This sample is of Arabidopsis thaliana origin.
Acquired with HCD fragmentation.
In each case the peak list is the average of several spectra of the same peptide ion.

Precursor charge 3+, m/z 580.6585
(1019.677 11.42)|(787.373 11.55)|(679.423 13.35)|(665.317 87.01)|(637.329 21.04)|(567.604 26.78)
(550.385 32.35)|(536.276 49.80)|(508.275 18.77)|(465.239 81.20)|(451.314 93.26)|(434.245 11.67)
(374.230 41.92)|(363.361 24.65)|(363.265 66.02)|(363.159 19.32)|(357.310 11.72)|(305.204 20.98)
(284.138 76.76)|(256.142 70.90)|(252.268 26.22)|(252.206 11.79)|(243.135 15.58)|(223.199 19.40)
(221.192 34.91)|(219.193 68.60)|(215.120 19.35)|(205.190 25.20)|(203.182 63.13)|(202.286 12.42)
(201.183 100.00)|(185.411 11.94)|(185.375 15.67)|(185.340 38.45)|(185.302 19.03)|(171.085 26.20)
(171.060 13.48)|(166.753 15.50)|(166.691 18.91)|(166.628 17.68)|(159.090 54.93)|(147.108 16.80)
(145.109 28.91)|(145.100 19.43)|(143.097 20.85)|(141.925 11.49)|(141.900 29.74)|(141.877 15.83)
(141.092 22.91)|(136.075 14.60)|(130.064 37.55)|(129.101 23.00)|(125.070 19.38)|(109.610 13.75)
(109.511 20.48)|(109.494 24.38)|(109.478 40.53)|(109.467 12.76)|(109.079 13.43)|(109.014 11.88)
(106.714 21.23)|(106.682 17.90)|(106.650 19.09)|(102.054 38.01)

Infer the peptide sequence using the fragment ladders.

The precursor ion at m/z 580.6585 carries charge 3+, so its neutral mass is 1738.954 Da.

y series, C-terminal end first, starting from the mass of water plus a proton (19.018):
y1 451.314: +432.296 = K(+304.21)
y2 550.385: +99.071 = V
y3 679.423: +129.038 = E
From the final y ion to the full peptide (MH+): 1060.54 = a gap that this step does not resolve

b ladder, read from the N-terminal end, beginning with a proton (1.007):
b? 465.239: +464.232 = maybe C + G, after taking off the terminal +304.21; order not shown
b? 536.276: +71.037 = A
b? 665.317: +129.041 = E

From b 665.317, y 679.423 and the neutral mass: 396.23 = a gap that this step does not resolve

These singly charged ions give only part of the sequence: {464.232}AE{396.23}EVK[iTRAQ8plex].

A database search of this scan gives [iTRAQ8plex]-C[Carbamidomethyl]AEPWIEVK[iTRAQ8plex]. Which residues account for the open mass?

- [iTRAQ8plex]-C[Carbamidomethyl]: calculated 464.236, observed 464.232
- PWI: calculated 396.216, observed 396.23
Calculated mass 1738.954 Da; observed 1738.954 Da.

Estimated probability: 0.99
Peak labels: immonium E (102.05) | immonium W (159.09) | y(1) (451.31) | b(1) (465.24) | b(2) (536.28) | y(2) (550.39) | a(3) (637.33) | b(3) (665.32) | y(3) (679.42)